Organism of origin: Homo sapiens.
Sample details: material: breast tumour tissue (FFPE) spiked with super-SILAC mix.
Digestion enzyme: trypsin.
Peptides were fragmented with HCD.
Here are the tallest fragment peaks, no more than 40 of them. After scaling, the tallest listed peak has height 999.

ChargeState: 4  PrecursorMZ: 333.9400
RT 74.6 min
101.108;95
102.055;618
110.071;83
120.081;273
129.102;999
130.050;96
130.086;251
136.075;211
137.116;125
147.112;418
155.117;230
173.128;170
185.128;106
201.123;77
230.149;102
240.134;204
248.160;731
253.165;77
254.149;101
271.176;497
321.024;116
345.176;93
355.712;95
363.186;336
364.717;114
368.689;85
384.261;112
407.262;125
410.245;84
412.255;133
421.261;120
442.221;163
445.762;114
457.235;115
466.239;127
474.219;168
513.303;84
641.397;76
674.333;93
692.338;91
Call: KAALEKSLEDTK
Match probability: 99%
Chemical formula: C57H101N15O21; Precursor error: +0.9 ppm; Intensity explained: 74%; Backbone bonds with an ion: 9 of 11; Order taken from the database: K1-A3
Peaks accounted for:
101.108,a1
102.055,immonium E
129.102,y1-H2O
130.086,y1-NH3
147.112,y1
173.128,internal SL-CO
185.128,internal AL
201.123,internal SL
230.149,y2-H2O
248.160,y2
253.165,b3-H2O
254.149,b3-NH3
271.176,b3
345.176,y3-H2O
355.712,b7-H2O^2+
363.186,y3
364.717,b7^2+
384.261,b4
412.255,b8-H2O^2+
421.261,b8^2+
466.239,y8-H2O^2+
474.219,y4-H2O
513.303,b5
641.397,b6
674.333,y6-H2O
692.338,y6